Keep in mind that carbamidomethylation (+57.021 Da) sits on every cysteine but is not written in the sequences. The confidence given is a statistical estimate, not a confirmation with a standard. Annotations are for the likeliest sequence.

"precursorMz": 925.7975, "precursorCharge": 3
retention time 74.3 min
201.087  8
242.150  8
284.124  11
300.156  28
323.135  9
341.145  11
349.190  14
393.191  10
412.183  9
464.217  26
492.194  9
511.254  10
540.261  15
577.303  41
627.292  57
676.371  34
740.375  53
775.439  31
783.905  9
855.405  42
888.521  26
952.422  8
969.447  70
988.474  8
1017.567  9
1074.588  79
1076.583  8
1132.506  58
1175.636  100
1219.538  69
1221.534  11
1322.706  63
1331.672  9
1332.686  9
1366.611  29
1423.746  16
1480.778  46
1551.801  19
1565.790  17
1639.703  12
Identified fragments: 492.194 (y_4+), 1331.672 (y_11+), 1332.686 (y_11+ isotope), 1565.790 (y_13+)
Suggested sequence: IPEGLLDEEDVPHWNSLIIIDDDK (prob. 0.60); something else (prob. 0.40)

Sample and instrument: Experimental condition: organism: Treponema phagedenis; material: cell pellet. Cleaved with trypsin. For these measurements the instrument was Q Exactive.